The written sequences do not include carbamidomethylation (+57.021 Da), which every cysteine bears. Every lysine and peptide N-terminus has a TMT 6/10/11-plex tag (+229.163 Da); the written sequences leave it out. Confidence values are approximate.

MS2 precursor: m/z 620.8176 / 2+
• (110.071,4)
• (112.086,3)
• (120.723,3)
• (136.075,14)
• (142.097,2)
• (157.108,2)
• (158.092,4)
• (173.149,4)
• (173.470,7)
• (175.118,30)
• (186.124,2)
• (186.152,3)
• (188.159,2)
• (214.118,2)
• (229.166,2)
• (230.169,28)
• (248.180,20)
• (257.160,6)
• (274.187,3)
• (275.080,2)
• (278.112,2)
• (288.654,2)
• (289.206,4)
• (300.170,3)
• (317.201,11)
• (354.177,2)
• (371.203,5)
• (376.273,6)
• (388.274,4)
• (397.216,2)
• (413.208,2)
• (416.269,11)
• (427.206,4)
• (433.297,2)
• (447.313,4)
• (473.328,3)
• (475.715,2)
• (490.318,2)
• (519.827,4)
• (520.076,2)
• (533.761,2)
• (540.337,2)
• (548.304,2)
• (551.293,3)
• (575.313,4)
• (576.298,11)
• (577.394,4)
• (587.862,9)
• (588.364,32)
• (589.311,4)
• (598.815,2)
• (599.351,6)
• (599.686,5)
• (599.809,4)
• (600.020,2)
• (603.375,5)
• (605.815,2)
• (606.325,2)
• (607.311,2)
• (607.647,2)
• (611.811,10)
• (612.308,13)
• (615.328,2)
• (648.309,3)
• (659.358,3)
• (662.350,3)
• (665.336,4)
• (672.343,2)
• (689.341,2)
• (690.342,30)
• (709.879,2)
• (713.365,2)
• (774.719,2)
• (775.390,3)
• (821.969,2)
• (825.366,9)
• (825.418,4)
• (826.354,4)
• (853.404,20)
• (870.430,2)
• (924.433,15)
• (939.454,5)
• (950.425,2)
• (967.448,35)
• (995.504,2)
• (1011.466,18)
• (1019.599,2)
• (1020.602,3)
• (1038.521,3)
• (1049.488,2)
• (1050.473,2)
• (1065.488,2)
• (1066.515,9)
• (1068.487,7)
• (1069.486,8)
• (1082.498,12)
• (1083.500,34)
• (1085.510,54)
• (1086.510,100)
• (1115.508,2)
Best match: SVCNYNVR
Chance of being right: 0.99
Could also be: none close
Elemental formula: C49[13C]4H86N15[15N]O16S; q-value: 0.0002; Protein match: Protein arginine N-methyltransferase (CTHT_0005770, G0RY83); Residues: 241-248
Peak annotations:
112.086: imm R-NH3
136.075: imm Y
157.108: y1-H2O
158.092: y1-NH3
175.118: y1
230.169: intact tag
257.160: y2-NH3
274.187: y2
289.206: a1
317.201: b1
371.203: y3-NH3
388.274: a2
416.269: b2
548.304: a3
551.293: y4
576.298: b3
611.811: parent-H2O++
612.308: parent-NH3++
648.309: y5-NH3
662.350: a4
665.336: y5
690.342: b4
825.366: y6
853.404: b5
924.433: y7
939.454: a6
950.425: b6-NH3
967.448: b6
1038.521: a7
1049.488: b7-NH3
1066.515: b7

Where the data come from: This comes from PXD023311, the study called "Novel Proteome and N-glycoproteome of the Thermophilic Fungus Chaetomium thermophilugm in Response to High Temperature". Biological source: Thermochaetoides thermophila. Experimental condition: strain: CGMCC 3.17990; material: mycelium; medium: CCM medium; time: 3 days growth; temperature: 30, 50 and 55 °C mixed in one TMT set; fraction: 14. Peptides were produced with trypsin as the protease. The spectra come from Q Exactive Plus, and fragmentation was by HCD.